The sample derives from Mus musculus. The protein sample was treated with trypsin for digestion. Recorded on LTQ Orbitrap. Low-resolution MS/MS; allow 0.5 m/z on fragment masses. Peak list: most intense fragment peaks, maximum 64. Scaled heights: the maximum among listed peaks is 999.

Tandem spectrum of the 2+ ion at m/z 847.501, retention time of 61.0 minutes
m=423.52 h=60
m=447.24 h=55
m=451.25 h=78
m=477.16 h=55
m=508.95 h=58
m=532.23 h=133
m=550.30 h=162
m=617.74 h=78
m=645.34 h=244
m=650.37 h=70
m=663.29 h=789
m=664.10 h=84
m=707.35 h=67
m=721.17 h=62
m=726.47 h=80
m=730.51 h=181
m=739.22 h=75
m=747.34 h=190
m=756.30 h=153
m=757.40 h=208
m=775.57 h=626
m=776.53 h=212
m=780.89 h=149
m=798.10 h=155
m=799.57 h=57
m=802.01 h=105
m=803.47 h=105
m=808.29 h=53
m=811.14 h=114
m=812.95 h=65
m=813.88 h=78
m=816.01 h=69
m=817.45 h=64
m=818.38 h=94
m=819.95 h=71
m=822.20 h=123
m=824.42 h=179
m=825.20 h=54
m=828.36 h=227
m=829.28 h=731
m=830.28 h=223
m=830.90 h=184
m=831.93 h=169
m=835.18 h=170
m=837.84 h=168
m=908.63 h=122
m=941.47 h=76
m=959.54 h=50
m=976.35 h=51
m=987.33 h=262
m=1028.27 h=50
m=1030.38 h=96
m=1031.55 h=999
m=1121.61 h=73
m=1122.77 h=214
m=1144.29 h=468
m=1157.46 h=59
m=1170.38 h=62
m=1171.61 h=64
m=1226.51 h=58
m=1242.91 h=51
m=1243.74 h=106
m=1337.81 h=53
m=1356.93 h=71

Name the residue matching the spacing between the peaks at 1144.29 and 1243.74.
The gap is 99.45, which matches valine (V), residue mass 99.07.

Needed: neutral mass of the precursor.
1692.987 Da, which is the difference m/z − 1.00728 multiplied by 2.

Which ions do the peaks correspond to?
y(6) (707.35), y(7) (835.18), y(9) (1031.55), y(10) (1144.29), y(11) (1243.74), y(13)++ (747.34), b(4) (451.25), b(5) (550.30), b(6) (663.29), b(9) (987.33), y(11)-NH3 (1226.51), b(5)-H2O (532.23), b(6)-H2O (645.34), b(6) M+1 (664.10)

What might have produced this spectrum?
ISHLVLPVQPENTLK(+6)
ID confidence: 99%

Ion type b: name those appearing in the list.
b4, b5, b6 and b9.

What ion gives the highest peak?
m/z 1031.55: y(9), the last 9 residues (PVQPENTLK), charge 1+.